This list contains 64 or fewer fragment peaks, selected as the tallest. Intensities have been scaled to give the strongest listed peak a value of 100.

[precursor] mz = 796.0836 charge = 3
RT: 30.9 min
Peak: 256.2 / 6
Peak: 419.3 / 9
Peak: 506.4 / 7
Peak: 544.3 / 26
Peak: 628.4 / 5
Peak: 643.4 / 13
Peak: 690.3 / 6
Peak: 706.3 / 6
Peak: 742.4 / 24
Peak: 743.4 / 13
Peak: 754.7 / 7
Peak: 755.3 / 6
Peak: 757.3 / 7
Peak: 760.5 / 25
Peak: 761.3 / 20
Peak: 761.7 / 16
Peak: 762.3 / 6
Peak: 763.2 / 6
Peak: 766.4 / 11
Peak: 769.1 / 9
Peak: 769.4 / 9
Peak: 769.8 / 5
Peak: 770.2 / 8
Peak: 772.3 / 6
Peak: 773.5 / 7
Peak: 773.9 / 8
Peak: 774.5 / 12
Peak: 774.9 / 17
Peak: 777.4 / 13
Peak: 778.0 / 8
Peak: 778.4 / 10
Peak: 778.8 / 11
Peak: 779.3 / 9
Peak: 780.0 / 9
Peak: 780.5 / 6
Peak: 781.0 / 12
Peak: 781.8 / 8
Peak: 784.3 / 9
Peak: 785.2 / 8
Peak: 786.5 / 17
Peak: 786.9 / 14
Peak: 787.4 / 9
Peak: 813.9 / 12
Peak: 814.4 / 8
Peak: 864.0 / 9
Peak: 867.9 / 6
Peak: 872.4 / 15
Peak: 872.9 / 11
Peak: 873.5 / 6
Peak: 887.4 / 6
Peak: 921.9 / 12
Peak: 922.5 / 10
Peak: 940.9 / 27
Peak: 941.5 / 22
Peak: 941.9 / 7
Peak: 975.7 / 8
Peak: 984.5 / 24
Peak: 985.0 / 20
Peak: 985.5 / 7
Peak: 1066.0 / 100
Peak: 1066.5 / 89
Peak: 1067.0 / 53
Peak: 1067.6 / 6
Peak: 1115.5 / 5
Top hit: (cam)-VVYSPVDGTRPSESIVVPGNTR
How sure: 0.80
Peak assignments:
| m/z | ion |
|---|---|
| 544.3 | y5 |
| 643.4 | y6 |
| 742.4 | y7 |
| 628.4 | y12++ |
| 706.3 | y13++ |
| 940.9 | y18++ |
| 984.5 | y19++ |
| 1066.0 | y20++ |
| 1115.5 | y21++ |
| 256.2 | b2 |
| 419.3 | b3 |
| 506.4 | b4 |
| 766.4 | b14++ |
| 872.4 | b16++ |
| 921.9 | b17++ |
| 813.9 | b15-H2O++ |
| 743.4 | y7 isotope |

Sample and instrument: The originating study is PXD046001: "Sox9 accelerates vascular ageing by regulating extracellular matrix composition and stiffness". Organism of origin: Homo sapiens. Sample details: strain: primary aortic vascular smooth muscle cells; material: decellularized extracellular matrix; genotype: control; cell state: replicatively senescent (late passage). Digestion: trypsin. MS instrument: Orbitrap Fusion Lumos. Fragments were measured at unit resolution, so match them within 0.5 m/z.